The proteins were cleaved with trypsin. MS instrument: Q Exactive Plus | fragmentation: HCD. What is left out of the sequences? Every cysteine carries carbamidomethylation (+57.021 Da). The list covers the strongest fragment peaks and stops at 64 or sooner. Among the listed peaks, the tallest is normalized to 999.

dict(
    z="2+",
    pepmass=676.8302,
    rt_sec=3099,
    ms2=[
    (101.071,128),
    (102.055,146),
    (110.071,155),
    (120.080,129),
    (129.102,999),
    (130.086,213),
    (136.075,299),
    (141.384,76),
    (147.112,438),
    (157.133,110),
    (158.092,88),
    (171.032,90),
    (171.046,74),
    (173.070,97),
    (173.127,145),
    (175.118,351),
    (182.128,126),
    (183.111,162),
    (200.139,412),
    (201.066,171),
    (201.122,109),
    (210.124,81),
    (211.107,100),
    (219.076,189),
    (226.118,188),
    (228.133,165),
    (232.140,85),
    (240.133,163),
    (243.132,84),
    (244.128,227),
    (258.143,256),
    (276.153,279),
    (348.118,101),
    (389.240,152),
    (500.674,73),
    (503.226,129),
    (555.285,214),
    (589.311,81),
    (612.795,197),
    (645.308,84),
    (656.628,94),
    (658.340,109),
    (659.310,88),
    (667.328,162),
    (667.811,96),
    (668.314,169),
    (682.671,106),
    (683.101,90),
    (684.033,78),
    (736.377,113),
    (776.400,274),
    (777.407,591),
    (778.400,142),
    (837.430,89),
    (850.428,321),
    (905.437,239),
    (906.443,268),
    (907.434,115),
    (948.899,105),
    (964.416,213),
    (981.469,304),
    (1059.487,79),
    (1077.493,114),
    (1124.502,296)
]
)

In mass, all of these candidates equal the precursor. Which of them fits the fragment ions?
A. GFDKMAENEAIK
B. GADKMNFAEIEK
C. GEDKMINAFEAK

B.

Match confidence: 0.99
Fragment ions: 101.07 -> a2, 102.06 -> imm(E), 120.08 -> imm(F), 129.10 -> y1-H2O, 130.09 -> y1-NH3, 147.11 -> y1, 258.14 -> y2-H2O, 276.15 -> y2, 389.24 -> y3, 503.23 -> b5, 555.29 -> y9++, 589.31 -> y5, 612.80 -> y10++, 668.31 -> prec-NH3++, 736.38 -> y6, 850.43 -> y7, 964.42 -> b9, 981.47 -> y8, 1059.49 -> b10-H2O, 1077.49 -> b10